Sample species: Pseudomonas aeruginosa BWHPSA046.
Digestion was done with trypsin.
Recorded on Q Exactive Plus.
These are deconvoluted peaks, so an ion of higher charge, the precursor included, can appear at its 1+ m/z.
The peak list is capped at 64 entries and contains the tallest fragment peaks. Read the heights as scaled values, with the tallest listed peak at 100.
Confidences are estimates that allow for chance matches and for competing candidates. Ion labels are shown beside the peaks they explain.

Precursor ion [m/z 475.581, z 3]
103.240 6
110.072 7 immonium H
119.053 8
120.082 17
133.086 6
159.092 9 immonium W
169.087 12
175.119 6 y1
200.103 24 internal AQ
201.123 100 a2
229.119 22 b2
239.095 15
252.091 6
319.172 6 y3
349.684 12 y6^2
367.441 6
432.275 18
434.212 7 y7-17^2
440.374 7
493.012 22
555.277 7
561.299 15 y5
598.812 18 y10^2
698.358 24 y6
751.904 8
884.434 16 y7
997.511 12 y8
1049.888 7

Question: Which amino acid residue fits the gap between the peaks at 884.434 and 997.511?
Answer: With a residue mass of 113.084, leucine or isoleucine (L/I) matches the gap of 113.077.

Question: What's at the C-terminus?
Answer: R, that is, arginine.

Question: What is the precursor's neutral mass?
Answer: Taking the proton mass 1.00728 off the m/z and then multiplying by 3 gives 1423.721 Da.

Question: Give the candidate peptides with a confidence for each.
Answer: DLAQLWHLESGR [confident]